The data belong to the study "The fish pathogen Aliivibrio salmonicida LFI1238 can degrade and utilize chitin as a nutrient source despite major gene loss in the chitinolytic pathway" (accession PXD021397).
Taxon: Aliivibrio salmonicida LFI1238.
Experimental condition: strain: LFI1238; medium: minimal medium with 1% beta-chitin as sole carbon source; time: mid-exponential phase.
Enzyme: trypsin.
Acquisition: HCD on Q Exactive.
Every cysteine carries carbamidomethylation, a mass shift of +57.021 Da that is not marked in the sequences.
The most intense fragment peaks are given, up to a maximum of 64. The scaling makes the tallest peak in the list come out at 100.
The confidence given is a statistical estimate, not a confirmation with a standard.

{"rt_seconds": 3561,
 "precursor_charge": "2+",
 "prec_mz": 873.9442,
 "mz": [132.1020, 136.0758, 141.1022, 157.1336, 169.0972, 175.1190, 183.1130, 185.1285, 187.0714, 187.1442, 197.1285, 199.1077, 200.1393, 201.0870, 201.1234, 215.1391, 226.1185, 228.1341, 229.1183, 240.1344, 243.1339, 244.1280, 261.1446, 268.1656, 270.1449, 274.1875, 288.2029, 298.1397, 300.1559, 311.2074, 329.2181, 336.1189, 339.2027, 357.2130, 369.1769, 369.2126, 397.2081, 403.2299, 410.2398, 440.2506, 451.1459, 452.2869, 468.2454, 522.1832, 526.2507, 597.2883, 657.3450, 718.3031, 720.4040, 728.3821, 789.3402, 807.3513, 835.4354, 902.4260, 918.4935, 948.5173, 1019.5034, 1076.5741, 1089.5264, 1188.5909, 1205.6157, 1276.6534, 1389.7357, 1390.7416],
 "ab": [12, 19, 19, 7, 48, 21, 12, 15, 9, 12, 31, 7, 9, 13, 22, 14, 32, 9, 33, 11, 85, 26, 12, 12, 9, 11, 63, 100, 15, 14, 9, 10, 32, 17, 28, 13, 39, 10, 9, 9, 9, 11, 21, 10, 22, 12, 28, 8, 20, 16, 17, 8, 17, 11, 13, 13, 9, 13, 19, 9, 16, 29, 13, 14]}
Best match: LADGYDATIVAPAEVEL
Confidence: 0.90
Modifications: none
Intensity explained: 42%
Bonds covered: 7 of 16
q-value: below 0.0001
Measured neutral mass: 1745.874 Da
What each peak is: 132.1020: y1 | 261.1446: y2 | 657.3450: y6 | 728.3821: y7 | 185.1285: b2 | 300.1559: b3 | 807.3513: b8 | 1019.5034: b10 | 243.1339: y2-H2O | 789.3402: b8-H2O | 902.4260: b9-H2O | 157.1336: a2 | 240.1344: int APA | 268.1656: int VAP | 298.1397: int PAE | 336.1189: int DGY | 339.2027: int VAPA | 369.1769: int APAE | 397.2081: int PAEV | 451.1459: int DGYD | 526.2507: int PAEVE | 136.0758: imm Y
Likely co-fragmented peptide: AATILAEQLDAFVDLR (2+), giving 175.1190: y1 | 244.1280: b3 | 288.2029: y2 | 357.2130: b4 | 403.2299: y3 | 720.4040: y6 | 835.4354: y7 | 948.5173: y8 | 1076.5741: y9 | 1205.6157: y10 | 1276.6534: y11 | 1389.7357: y12